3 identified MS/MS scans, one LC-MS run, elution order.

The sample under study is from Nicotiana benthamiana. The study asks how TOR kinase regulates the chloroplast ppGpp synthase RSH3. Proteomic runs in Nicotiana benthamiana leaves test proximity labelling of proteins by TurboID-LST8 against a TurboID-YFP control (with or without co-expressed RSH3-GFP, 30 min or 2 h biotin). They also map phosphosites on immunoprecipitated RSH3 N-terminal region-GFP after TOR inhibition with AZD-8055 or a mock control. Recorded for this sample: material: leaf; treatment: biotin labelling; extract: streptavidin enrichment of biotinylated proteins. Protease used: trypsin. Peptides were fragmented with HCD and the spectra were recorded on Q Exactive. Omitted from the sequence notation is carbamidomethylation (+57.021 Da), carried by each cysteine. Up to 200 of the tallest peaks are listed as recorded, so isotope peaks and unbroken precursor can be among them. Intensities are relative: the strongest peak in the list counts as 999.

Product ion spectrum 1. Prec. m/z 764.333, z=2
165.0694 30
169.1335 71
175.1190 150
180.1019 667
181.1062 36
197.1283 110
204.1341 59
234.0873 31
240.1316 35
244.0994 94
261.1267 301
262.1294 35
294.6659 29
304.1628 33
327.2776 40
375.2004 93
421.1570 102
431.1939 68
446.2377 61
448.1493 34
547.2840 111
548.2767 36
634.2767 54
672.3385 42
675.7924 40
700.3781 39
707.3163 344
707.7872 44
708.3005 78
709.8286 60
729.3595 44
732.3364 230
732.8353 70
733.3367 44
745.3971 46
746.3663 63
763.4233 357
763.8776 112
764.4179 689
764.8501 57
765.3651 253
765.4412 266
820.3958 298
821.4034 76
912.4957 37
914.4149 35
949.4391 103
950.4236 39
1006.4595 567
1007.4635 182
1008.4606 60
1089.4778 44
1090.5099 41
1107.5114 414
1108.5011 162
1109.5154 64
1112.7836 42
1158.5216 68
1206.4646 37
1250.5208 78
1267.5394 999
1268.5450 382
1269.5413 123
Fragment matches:
175.12 y1
197.13 b2-CH4SO
261.13 b2
262.13 b2 isotope
304.16 y2
375.20 y3
421.16 b3
446.24 y4
448.15 internal CTGE
547.28 y5
634.28 y11²⁺
675.79 y12-CH4SO²⁺
707.32 y6
707.79 y12²⁺
732.34 p-CH4SO²⁺
732.84 p-CH4SO²⁺ isotope
733.34 p-CH4SO²⁺ 2nd isotope
820.40 y7
821.40 y7 isotope
949.44 y8
1006.46 y9
1007.46 y9 isotope
1008.46 y9 2nd isotope
1089.48 b10-CH4SO
1107.51 y10
1250.52 y11-NH3
1267.54 y11
1268.55 y11 isotope
1269.54 y11 2nd isotope
Best match: LM[Oxidation]CTGEICTAAER
Confidence in the match: very strong, 99%
Formula: C59H102N18O23S3
Explained intensity: 58%
Bond coverage: 12 of 12
Order not fixed by the main ion series: none

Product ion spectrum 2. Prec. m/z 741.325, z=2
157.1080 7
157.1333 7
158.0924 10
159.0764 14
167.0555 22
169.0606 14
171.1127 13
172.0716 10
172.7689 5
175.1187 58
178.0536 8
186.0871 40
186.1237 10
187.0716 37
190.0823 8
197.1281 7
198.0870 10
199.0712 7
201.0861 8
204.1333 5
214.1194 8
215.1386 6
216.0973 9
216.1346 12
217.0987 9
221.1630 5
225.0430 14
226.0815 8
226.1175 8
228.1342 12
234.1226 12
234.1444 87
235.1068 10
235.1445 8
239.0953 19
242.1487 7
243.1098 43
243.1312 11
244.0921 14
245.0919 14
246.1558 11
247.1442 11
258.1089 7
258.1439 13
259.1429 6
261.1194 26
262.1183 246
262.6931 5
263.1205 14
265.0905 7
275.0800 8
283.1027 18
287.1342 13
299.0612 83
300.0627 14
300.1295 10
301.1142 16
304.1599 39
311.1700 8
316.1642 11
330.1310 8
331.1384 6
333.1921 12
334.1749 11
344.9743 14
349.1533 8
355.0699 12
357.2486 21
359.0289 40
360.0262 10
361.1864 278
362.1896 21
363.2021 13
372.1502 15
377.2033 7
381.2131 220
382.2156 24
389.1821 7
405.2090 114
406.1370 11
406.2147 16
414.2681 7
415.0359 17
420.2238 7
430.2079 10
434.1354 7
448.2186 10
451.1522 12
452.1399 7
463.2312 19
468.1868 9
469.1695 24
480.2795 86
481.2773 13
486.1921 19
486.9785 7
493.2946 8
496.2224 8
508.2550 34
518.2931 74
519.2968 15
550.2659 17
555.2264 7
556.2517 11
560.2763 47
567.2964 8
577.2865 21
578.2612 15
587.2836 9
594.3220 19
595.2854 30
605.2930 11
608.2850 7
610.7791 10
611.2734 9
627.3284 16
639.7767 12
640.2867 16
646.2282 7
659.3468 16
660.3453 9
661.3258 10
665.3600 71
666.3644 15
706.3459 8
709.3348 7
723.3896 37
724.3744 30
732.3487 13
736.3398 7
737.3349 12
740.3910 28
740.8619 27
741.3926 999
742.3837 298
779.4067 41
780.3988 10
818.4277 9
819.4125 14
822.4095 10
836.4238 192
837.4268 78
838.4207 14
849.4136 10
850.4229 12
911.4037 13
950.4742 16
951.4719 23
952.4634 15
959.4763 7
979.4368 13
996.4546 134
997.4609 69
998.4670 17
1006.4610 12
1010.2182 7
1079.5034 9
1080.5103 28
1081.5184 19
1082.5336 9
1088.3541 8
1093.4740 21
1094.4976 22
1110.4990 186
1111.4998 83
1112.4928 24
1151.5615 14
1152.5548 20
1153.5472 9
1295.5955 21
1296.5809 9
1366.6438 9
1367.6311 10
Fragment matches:
157.11 y1-H2O
158.09 y1-NH3
159.08 a2
169.06 b2-H2O
175.12 y1
187.07 b2
216.10 a3
226.08 b3-H2O
244.09 b3
287.13 y2-NH3
300.13 internal GQN
301.11 internal DGQ
304.16 y2
372.15 b4
405.21 y3
406.21 y3 isotope
468.19 b5-H2O
469.17 b5-NH3
486.19 b5
518.29 y4
519.30 y4 isotope
610.78 y10-H2O²⁺
611.27 y10-NH3²⁺
639.78 y11-NH3²⁺
646.23 b6
665.36 y5
666.36 y5 isotope
779.41 y6
836.42 y7
837.43 y7 isotope
979.44 y8-NH3
996.45 y8
997.46 y8 isotope
998.47 y8 2nd isotope
1093.47 y9-NH3
1110.50 y9
1111.50 y9 isotope
Best match: ADGQNCGNFLTER
Confidence in the match: very strong, 99%
Formula: C59H92N20O23S
Explained intensity: 27%
Bond coverage: 11 of 12
Order not fixed by the main ion series: A1-D2

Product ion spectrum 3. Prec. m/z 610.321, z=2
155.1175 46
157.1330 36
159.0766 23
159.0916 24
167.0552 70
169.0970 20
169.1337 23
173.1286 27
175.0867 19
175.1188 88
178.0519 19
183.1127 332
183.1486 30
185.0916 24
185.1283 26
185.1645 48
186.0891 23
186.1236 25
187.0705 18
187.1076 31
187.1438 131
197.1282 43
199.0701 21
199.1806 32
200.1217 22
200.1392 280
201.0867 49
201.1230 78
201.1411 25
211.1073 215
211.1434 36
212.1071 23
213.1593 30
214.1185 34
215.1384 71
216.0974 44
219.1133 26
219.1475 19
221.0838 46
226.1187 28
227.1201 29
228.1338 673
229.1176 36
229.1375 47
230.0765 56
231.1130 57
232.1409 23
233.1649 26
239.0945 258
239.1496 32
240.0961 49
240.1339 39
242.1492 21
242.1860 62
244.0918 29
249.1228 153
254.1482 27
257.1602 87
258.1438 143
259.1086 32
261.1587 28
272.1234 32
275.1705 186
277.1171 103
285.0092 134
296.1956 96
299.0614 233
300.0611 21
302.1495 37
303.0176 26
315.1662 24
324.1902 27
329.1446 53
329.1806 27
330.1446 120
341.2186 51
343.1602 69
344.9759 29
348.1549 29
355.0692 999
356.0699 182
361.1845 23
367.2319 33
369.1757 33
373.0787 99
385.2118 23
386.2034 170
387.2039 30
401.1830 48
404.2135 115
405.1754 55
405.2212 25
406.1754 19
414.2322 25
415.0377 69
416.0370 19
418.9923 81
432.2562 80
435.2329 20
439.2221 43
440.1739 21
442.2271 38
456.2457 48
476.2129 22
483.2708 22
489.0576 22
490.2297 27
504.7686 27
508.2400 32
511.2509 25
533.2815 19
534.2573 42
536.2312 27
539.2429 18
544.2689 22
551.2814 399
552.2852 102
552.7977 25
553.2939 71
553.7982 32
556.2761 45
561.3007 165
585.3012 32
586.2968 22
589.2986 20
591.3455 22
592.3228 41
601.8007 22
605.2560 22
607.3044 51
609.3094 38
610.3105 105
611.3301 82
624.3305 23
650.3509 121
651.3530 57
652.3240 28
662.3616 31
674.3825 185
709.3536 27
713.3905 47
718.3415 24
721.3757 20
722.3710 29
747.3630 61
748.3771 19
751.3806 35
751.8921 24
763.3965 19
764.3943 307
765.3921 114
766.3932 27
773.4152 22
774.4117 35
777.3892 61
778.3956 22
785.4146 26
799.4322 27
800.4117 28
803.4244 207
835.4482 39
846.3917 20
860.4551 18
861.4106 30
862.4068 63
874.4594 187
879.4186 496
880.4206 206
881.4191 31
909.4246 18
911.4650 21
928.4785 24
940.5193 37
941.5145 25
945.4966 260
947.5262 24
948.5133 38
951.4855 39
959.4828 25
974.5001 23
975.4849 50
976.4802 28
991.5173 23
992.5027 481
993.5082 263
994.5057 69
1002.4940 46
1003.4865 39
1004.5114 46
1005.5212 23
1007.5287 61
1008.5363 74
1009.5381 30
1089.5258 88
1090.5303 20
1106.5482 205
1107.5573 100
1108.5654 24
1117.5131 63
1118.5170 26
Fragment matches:
200.14 a2
201.14 a2 isotope
211.11 b2-NH3
228.13 b2
229.14 b2 isotope
257.16 y2-H2O
258.14 y2-NH3
275.17 y2
324.19 b3-NH3
329.14 internal DNV
341.22 b3
343.16 internal NLD
361.18 internal NVF
386.20 y3-H2O
387.20 y3-H2O isotope
404.21 y3
405.18 internal FEQ
406.18 internal FEQ isotope
439.22 b4-NH3
442.23 internal LDNV
456.25 b4
476.21 internal DNVF
490.23 internal NVFE
534.26 y4-NH3
551.28 y4
552.29 y4 isotope
553.29 y4 2nd isotope
601.80 p-NH3²⁺
650.35 y5
651.35 y5 isotope
652.32 b6-NH3
747.36 y6-NH3
764.39 y6
765.39 y6 isotope
766.39 y6 2nd isotope
861.41 y7-H2O
879.42 y7
880.42 y7 isotope
881.42 y7 2nd isotope
974.50 y8-H2O
975.48 y8-NH3
976.48 y8-NH3 isotope
992.50 y8
993.51 y8 isotope
994.51 y8 2nd isotope
1089.53 y9-NH3
1090.53 y9-NH3 isotope
1106.55 y9
1107.56 y9 isotope
1108.57 y9 2nd isotope
Best match: LNLDNVFEQK
Confidence in the match: very strong, 99%
Formula: C54H86N14O18
Explained intensity: 41%
Bond coverage: 8 of 9
Protein: Hypersensitive-induced reaction 1 protein-like isoform X1 (LOC107771030, A0A1S3Y133)
Order not fixed by the main ion series: Q9-K10
Likely interfering peptide: EFAAEIESLGR (2+, m/z 611.31): y1 175.12, y2 232.14, b2 277.12, b3 348.15, y4 432.26, y5 561.30, y6 674.38, y7 803.42, y8 874.46, y9 945.50